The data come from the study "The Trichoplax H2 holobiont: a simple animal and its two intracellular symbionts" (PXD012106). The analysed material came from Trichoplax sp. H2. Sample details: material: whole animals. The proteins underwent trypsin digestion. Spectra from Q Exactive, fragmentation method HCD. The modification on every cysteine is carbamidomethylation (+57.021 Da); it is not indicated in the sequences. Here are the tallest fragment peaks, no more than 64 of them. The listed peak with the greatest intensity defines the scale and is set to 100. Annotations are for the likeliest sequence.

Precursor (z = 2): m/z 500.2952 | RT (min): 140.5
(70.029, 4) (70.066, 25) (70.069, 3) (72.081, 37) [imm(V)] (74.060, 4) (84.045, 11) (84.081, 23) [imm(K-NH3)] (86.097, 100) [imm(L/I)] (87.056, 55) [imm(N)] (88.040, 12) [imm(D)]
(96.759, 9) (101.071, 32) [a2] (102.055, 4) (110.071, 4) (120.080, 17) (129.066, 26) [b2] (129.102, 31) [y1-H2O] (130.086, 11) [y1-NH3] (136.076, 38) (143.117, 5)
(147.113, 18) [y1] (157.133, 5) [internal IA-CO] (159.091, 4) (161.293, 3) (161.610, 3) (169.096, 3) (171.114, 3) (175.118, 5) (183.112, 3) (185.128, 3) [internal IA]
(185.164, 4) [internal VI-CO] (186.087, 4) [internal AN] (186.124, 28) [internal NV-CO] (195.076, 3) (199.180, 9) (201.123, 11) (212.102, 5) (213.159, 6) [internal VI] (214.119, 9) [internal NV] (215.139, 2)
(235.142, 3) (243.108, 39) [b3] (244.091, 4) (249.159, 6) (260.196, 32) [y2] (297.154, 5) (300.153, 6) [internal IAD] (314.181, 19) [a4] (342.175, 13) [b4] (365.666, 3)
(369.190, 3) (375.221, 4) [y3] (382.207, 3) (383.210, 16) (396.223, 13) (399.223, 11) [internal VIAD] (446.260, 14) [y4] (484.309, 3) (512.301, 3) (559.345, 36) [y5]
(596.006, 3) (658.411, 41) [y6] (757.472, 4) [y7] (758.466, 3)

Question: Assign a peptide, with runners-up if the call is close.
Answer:
- GANVVIADIK | very high, 99%